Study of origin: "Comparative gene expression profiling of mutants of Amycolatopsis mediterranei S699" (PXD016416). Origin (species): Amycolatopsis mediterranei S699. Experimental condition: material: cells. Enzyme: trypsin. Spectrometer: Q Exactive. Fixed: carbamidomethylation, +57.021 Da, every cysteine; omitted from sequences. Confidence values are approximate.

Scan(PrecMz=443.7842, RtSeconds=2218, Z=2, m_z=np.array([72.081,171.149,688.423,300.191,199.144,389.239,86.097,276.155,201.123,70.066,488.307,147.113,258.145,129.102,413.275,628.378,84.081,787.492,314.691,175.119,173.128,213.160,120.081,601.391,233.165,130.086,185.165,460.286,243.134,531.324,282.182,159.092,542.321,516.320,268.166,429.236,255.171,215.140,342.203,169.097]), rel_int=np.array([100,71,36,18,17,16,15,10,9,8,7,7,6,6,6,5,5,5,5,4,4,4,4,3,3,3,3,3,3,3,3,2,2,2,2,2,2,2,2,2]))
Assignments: y1 (147.113) | y2 (276.155) | y3 (389.239) | y4 (488.307) | y5 (601.391) | y6 (688.423) | y7 (787.492) | b2 (199.144) | y1-H2O (129.102) | y1-NH3 (130.086) | y2-H2O (258.145) | b3-H2O (268.166) | a2 (171.149) | SL-CO internal (173.128) | LV-CO internal (185.165) | SL internal (201.123) | LV internal (213.160) | LE-CO internal (215.140) | LE internal (243.134) | VSL-H2O internal (282.182) | VSL internal (300.191) | VLE internal (342.203) | SLVL internal (413.275) | Imm-V (72.081) | Imm-K-NH3 (84.081) | Imm-L/I (86.097)
Candidate: VVSLVLEK [very strong]
Formula: C41H75N9O12
Monoisotopic mass: 885.5535 Da
Precursor error: +0.4 ppm
Bond coverage: 7 of 7
Organism: Amycolatopsis mediterranei
Measured neutral mass: 885.554 Da